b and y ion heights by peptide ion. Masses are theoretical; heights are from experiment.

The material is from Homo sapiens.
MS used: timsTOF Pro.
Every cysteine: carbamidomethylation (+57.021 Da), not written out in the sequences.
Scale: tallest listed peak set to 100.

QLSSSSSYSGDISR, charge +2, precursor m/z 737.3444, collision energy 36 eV
262.1510 100 y2
503.2460 54 b5
547.2834 55 y5
884.4108 57 y8
971.4429 61 y9
1145.5070 23 y11
1232.5389 60 y12

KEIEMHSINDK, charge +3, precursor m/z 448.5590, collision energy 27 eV
262.1397 54 y2
357.1825 91 y6^2+
376.1827 52 y3
422.7027 100 y7^2+
484.7471 60 b8^2+
489.2667 68 y4
500.2715 7 b4
543.7661 79 y9^2+
576.2988 69 y5
599.2820 49 b10^2+
631.3120 46 b5
713.3577 81 y6
768.3709 45 b6
844.3982 65 y7
855.4029 57 b7
968.4870 29 b8
973.4407 19 y8
1086.5248 42 y9

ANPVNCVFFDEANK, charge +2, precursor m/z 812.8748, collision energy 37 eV
261.1557 88 y2
283.1401 96 b3
461.2354 74 y4
576.2624 100 y5
656.2820 76 b6
723.3308 44 y6
870.3992 61 y7
902.4189 42 b8
969.4677 73 y8
1049.4873 24 b9
1129.4983 20 y9
1243.5413 82 y10

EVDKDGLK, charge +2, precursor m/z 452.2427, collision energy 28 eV
260.1969 83 y2
317.2183 100 y3
432.2453 43 y4
560.3402 80 y5
587.2672 51 b5
644.2886 97 b6
675.3672 95 y6
757.3727 9 b7
774.4356 11 y7

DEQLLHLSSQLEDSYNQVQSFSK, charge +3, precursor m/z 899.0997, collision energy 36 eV
245.0768 90 b2
381.2133 59 y3
468.2453 58 y4
469.2405 66 y8^2+
486.2195 60 b4
550.7722 50 y9^2+
576.2882 73 b10^2+
596.3038 100 y5
599.3035 59 b5
632.8303 84 b11^2+
695.3723 61 y6
697.3515 77 b12^2+
716.3230 63 y12^2+
736.3624 49 b6
754.8650 65 b13^2+
772.8650 88 y13^2+
798.3810 75 b14^2+
823.4308 42 y7
936.4785 94 b8
937.4738 59 y8
1000.9634 99 b17^2+
1048.9978 56 y18^2+
1050.4977 46 b18^2+
1100.5371 70 y9
1105.5398 51 y19^2+
1151.5691 55 b10
1187.5691 46 y10
1264.6532 30 b11
1275.0931 62 b22^2+
1302.5961 37 y11
1508.7228 46 b13
1544.7228 41 y13

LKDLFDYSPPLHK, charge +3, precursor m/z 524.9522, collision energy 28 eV
284.1717 37 y2
296.1843 100 y5^2+
357.2133 35 b3
494.3085 37 y4
540.2740 50 b9^2+
552.2797 46 y9^2+
591.3613 50 y5
617.3657 44 b5
666.3351 51 y11^2+
678.3933 57 y6
730.3826 57 y12^2+
732.3926 46 b6
841.4567 26 y7
895.4560 33 b7
982.4880 37 b8
1103.5520 51 y9

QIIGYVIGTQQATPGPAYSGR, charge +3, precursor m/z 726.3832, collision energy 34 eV
325.6665 83 y6^2+
355.2340 46 b3
453.2274 81 y9^2+
553.2729 49 y5
650.3256 73 y6
674.3872 91 b6
695.8391 76 y14^2+
707.3471 33 y7
804.3999 100 y8
844.4927 51 b8
905.4476 24 y9
976.4847 46 y10
1104.5432 49 y11

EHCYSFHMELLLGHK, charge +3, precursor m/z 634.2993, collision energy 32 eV
267.1088 40 b2
341.1932 65 y3
546.7050 96 b8^2+
567.3613 74 y5
737.8792 100 y12^2+
809.4880 90 y7
817.8945 71 y13^2+
940.5284 40 y8
1077.5874 24 y9

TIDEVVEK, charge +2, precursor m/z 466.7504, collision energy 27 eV
215.1390 56 b2
375.2238 84 y3
459.2086 71 b4
474.2922 56 y4
603.3348 57 y5
718.3618 100 y6
786.3880 53 b7
831.4458 47 y7

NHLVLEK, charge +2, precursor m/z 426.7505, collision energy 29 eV
252.1091 37 b2
276.1554 47 y2
365.1932 100 b3
389.2395 61 y3
464.2616 80 b4
488.3079 45 y4
577.3456 38 b5
601.3920 53 y5

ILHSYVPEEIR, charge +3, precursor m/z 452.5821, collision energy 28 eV
288.2030 70 y2
364.2343 50 b3
417.2456 73 y3
451.2664 51 b4
546.2882 63 y4
614.3297 66 b5
643.3409 100 y5
713.3981 38 b6
742.4094 89 y6